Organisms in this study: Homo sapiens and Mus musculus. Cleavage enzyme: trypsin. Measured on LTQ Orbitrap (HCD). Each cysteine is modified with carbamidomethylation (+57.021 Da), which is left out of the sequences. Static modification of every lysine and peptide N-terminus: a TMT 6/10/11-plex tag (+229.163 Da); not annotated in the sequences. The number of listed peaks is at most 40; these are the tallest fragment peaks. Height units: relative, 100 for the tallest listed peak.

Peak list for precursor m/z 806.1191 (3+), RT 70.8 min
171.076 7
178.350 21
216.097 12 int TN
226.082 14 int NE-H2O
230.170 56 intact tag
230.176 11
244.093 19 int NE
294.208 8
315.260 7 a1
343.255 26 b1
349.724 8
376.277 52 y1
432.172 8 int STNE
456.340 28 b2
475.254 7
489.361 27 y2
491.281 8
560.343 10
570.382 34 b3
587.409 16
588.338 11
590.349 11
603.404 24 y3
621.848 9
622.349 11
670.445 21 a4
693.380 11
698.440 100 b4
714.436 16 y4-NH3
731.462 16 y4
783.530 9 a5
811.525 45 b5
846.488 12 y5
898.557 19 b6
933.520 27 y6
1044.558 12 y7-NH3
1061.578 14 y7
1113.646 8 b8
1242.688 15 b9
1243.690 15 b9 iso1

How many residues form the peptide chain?
The peptide has 17 residues.

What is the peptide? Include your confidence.
1. IINQISTNEIQSDQNLK (confidence 99%)

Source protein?
Angiopoietin-related protein 2 (ANGPTL2, Q9UKU9, Homo sapiens), residues 233 to 249 (shared; other genes: 1).

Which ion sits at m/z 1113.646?
Ion: b8. m/z: 1113.646. Corresponds to the first 8 residues (IINQISTN), charge 1+.

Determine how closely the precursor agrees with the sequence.
The calculated m/z comes out at 806.1198, for an error of -0.8 ppm.